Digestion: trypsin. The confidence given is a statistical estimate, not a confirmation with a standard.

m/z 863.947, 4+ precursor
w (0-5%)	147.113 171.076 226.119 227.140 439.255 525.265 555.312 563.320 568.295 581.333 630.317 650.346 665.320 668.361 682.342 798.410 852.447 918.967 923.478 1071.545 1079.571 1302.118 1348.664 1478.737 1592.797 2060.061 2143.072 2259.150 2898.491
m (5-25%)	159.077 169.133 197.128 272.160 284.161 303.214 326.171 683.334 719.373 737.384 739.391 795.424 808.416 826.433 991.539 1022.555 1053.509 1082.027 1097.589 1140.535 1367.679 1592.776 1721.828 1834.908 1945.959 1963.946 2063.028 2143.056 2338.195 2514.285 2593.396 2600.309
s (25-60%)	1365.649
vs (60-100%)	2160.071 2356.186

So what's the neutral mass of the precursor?
3451.759 Da [(m/z − 1.00728) × 4].

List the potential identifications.
SALPVSPSISSAPVPVEIENLPQSPGTDQHDRK, probability 99%

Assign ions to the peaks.
| m/z | ion |
|---|---|
| 147.113 | y1 |
| 159.077 | b2 |
| 169.133 | int(PV-28) |
| 197.128 | int(PV) |
| 226.119 | int(PQ) |
| 272.160 | b3 |
| 284.161 | int(PVS) |
| 303.214 | y2 |
| 326.171 | int(PVE) |
| 439.255 | int(PVEI) |
| 555.312 | b6 |
| 568.295 | int(PVEIE) |
| 581.333 | int(PVSPSI) |
| 682.342 | int(PVEIEN) |
| 683.334 | y12^2+ |
| 739.391 | b8 |
| 1053.509 | y9 |
| 1071.545 | y19-18^2+ |
| 1079.571 | b12-18 |
| 1097.589 | b12 |
| 1140.535 | y10 |
| 1365.649 | y12 |
| 1478.737 | y13 |
| 1592.776 | y14 |
| 1721.828 | y15 |
| 1834.908 | y16 |
| 1945.959 | y17-18 |
| 1963.946 | y17 |
| 2063.028 | y18 |
| 2143.056 | y19-17 |
| 2160.071 | y19 |
| 2259.150 | y20 |
| 2338.195 | y21-18 |
| 2356.186 | y21 |
| 2514.285 | y23 |
| 2898.491 | b29 |

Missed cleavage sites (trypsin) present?
The missed-cleavage count is 1, with no cut after R32.

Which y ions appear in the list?
y1, y2, y9, y10, y12, y13, y14, y15, y16, y17, y18, y19, y20, y21 and y23.

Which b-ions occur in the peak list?
b2, b3, b6, b8, b12 and b29.